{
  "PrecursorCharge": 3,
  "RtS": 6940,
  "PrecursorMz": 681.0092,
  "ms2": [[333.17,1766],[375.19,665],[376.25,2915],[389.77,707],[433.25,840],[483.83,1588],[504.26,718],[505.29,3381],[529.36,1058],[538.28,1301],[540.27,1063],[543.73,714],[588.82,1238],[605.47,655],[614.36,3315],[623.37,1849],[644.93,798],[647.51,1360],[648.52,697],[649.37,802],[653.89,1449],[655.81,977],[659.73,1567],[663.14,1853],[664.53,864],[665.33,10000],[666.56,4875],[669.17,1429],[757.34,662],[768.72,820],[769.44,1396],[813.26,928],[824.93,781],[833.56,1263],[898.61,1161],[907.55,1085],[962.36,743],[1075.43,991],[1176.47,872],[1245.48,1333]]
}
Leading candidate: NLFEDQNTLTSIC[Carbamidomethyl]EK[TMT6plex]
ID confidence: 0.99
Molecular formula: C84[13C]4H142N21[15N]O31S
Monoisotopic mass: 2040.0037 Da
Precursor mass error: +1.0 ppm
Intensity explained: 60%
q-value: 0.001
Source protein: Exportin-2 (CSE1L, P55060)
Position in protein: 332-346
Neutral mass: 2040.006 Da
Order not fixed by the main ion series: N1-L2, D5-T8
Matched peaks:
  333.17 y3^2
  375.19 b3
  376.25 y1
  389.77 y4^2
  433.25 y5^2
  483.83 y6^2
  504.26 b4
  505.29 y2
  529.36 b9-H2O^2
  538.28 b9^2
  540.27 y7^2
  588.82 b10^2
  623.37 b11-H2O^2
  665.33 y3
  768.72 b13^2
  833.56 b14^2
  898.61 y13-H2O^2
  907.55 y13^2
  962.36 b8
  1075.43 b9
  1176.47 b10
  1245.48 b11-H2O

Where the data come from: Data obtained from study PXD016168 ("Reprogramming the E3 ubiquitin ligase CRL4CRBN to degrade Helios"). Organism(s): Homo sapiens. Sample conditions: run type: fraction series; strain: Jurkat; material: cells; health: T-cell acute lymphoblastic leukemia cell line; time: 4 hours; tmt channels: vehicle (DMSO) x3, ALV1 1 µM, ALV2 1 µM; fraction: 5. The proteins had been digested by trypsin. The spectra come from Orbitrap Fusion Lumos, and fragmentation was by CID. MS2 resolution: low (0.5 m/z tolerance).